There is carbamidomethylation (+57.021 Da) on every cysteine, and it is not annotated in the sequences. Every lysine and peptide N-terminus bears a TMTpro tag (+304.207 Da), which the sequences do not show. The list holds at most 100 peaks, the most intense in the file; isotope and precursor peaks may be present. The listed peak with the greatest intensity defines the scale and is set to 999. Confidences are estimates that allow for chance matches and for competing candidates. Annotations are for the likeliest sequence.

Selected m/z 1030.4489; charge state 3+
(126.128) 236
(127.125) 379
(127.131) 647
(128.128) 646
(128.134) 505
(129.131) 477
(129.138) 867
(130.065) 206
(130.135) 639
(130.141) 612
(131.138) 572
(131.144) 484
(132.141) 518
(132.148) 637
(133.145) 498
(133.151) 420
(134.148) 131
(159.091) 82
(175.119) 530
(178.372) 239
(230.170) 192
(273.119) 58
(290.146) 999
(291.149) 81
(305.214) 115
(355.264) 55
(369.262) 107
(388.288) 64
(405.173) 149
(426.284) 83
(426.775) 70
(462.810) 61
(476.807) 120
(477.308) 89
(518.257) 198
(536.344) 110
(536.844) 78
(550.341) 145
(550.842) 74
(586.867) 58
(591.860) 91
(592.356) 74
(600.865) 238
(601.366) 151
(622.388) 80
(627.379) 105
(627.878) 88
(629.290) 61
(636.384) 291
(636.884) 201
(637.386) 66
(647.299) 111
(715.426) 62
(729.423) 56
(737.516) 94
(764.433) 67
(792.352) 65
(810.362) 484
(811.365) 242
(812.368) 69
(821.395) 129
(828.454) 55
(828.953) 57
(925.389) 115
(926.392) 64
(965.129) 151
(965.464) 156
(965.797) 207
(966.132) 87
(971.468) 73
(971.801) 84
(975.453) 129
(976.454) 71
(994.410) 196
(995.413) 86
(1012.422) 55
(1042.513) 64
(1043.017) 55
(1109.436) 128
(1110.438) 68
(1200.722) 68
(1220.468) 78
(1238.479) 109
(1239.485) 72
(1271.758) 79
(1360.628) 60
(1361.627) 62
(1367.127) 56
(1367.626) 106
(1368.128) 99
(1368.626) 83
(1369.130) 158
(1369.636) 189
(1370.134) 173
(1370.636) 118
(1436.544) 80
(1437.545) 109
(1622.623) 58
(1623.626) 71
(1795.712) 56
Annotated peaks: [(175.12, "y1"), (290.15, "y2"), (405.17, "y3"), (518.26, "y4"), (647.30, "y5"), (810.36, "y6"), (925.39, "y7"), (737.52, "b1"), (369.26, "b1^2"), (426.28, "b2^2"), (476.81, "b3^2"), (550.34, "b4^2"), (1200.72, "b5"), (600.87, "b5^2"), (1271.76, "b6"), (636.38, "b6^2"), (729.42, "b7^2"), (273.12, "y2-NH3"), (629.29, "y5-H2O"), (792.35, "y6-H2O"), (994.41, "y8-H3PO4"), (1109.44, "y9-H3PO4"), (1238.48, "y10-H3PO4"), (591.86, "b5-H2O^2"), (627.38, "b6-H2O^2"), (828.45, "b9-H3PO4^2"), (159.09, "imm. W"), (305.21, "whole tag"), (126.13, "reporter ion"), (127.13, "reporter ion"), (127.13, "reporter ion"), (128.13, "reporter ion"), (128.13, "reporter ion"), (129.13, "reporter ion"), (129.14, "reporter ion"), (130.14, "reporter ion"), (130.14, "reporter ion"), (131.14, "reporter ion"), (131.14, "reporter ion"), (132.14, "reporter ion"), (132.15, "reporter ion"), (133.15, "reporter ion"), (133.15, "reporter ion"), (134.15, "reporter ion"), (291.15, "y2 iso1"), (477.31, "b3^2 iso1"), (550.84, "b4^2 iso1"), (592.36, "b5-H2O^2 iso1"), (601.37, "b5^2 iso1"), (627.88, "b6-H2O^2 iso1"), (636.88, "b6^2 iso1"), (637.39, "b6^2 iso2"), (811.37, "y6 iso1"), (812.37, "y6 iso2"), (828.95, "b9-H3PO4^2 iso1"), (926.39, "y7 iso1"), (995.41, "y8-H3PO4 iso1"), (1110.44, "y9-H3PO4 iso1"), (1239.49, "y10-H3PO4 iso1")]
Candidate: KNTFTAWS[+79.9663]EEDS[+79.9663]DYEIDDR
Estimated confidence: secure
Competing matches: none
Modified residues: phosphorylation on S8 and phosphorylation on S12
Formula: C115[13C]14H193N27[15N]4O52P2
Theoretical neutral mass: 3088.3237 Da
Error: +0.4 ppm
Explained intensity: 78%
Bonds covered: 14 of 18
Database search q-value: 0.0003
From protein: La-related protein 1 (Larp1, Q6ZQ58)
Protein positions: 597-615
Organism: Mus musculus

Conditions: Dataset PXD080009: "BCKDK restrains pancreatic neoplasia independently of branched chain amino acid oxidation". Sample source (organism): Mus musculus. Experimental condition: material: pancreas tissue; extract: phosphopeptide enrichment (Fe-NTA). Digested with trypsin. MS/MS on Orbitrap Fusion Lumos, fragmentation by HCD.